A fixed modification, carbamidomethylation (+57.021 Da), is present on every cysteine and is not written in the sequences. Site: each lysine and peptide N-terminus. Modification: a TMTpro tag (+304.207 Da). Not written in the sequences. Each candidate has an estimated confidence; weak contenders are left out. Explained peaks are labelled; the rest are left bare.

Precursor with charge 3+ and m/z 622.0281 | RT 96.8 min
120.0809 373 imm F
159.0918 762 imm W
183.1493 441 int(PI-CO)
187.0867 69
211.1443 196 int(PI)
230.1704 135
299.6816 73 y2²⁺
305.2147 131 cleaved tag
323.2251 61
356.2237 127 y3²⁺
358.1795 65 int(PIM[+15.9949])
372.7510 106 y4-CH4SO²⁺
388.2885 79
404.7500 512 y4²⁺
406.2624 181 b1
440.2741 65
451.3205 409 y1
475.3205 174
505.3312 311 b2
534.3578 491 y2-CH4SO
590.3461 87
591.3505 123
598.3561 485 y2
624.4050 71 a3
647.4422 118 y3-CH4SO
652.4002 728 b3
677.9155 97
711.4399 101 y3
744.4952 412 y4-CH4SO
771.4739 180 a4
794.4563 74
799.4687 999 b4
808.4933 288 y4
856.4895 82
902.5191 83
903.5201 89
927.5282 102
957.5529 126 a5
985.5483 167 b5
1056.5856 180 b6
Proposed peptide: TVFFWAPIM[+15.9949]K (prob. 99%)
Precursor mass error: +0.6 ppm
Explained intensity: 86%
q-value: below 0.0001
Protein's organism: Mus musculus
Measured neutral mass: 1863.062 Da
Order taken from the database: none

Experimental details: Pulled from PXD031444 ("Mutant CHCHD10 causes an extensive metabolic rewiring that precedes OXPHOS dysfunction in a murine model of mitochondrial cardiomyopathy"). The sample was obtained from Mus musculus. The sample: material: heart. Digestion of the proteins employed trypsin. Note that the data were acquired on Orbitrap Fusion Lumos with HCD fragmentation.